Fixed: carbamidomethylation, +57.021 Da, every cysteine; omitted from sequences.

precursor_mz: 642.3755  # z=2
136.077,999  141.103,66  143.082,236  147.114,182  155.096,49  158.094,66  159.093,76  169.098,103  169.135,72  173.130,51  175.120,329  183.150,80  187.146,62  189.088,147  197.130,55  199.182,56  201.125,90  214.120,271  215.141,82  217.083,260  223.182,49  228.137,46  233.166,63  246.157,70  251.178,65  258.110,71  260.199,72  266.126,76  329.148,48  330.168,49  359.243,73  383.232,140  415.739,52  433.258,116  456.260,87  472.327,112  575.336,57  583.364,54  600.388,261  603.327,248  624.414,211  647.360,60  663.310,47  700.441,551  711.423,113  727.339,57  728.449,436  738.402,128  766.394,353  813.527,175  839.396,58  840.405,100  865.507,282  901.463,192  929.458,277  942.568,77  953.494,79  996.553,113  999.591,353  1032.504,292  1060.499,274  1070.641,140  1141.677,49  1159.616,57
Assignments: 143.082: b2 | 158.094: y1-NH3 | 175.120: y1 | 214.120: b3 | 258.110: int. AGE | 329.148: int. AAGE | 700.441: y6 | 813.527: y7 | 942.568: y8 | 996.553: b11 | 999.591: y9 | 1070.641: y10 | 1141.677: y11
Ranked matches:
  AAAAGELPLTTLR | 99%
Molecular formula: C56H98N16O18
Error: +9.3 ppm
Explained intensity: 26%
Precursor neutral mass: 1282.736 Da
Probable co-eluting peptide: RGELFYYMHQQIIAR, 3+, precursor 642.34. Ions: 246.157: y2 | 359.243: y3 | 456.260: b4 | 472.327: y4 | 600.388: y5 | 603.327: b5 | 728.449: y6 | 766.394: b6 | 865.507: y7 | 929.458: b7 | 1060.499: b8 | 1159.616: y9

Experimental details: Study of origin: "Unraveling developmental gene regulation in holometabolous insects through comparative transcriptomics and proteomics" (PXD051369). In terms of species, the sample is from Bombyx mori. Recorded for this sample: material: whole animal; time: egg, freshly laid (white); stage: egg. The digest was prepared with trypsin. The spectra come from Orbitrap Exploris 480, and fragmentation was by HCD.